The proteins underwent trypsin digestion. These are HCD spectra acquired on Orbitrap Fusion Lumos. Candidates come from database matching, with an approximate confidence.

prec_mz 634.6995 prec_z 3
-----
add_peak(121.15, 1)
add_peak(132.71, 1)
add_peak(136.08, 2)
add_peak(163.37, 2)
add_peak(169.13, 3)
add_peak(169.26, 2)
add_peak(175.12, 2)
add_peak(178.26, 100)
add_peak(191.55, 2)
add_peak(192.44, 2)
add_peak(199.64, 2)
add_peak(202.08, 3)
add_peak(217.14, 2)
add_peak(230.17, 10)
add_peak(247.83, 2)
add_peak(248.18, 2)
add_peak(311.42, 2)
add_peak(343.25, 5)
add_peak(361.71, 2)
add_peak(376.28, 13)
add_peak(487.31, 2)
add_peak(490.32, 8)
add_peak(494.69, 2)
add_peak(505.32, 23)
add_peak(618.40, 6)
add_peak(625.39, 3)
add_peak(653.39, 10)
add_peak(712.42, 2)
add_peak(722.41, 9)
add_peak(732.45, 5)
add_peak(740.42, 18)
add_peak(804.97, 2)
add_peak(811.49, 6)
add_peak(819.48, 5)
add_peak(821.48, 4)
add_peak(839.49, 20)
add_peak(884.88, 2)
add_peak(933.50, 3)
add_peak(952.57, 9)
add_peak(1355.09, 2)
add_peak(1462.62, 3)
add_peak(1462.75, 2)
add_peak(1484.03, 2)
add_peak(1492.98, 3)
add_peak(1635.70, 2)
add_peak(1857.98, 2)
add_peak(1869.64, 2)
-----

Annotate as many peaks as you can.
{"376.28": "y1", "505.32": "y2", "618.40": "y3", "732.45": "y4", "819.48": "y5", "343.25": "b1", "490.32": "b2", "653.39": "b3", "740.42": "b4", "839.49": "b5", "952.57": "b6", "487.31": "y2-H2O", "933.50": "y6-NH3", "722.41": "b4-H2O", "821.48": "b5-H2O", "625.39": "a3", "712.42": "a4", "811.49": "a5", "202.08": "internal SN", "136.08": "imm(Y)", "230.17": "intact tag"}

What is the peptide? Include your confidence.
(+229.16)-LFYSVLMSNIEK(+229.16)
Confidence: 99%

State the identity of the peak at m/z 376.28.
m/z 376.28 is assigned as y1, that is, the last residue (K), charge 1+.

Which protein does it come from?
Malic enzyme (A0A8C2QNI5), residues 85 to 96; number of other genes with the same peptide: 1.

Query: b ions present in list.
b1, b2, b3, b4, b5 and b6.

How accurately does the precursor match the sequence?
The error is +1.5 ppm, given a calculated m/z of 634.6985.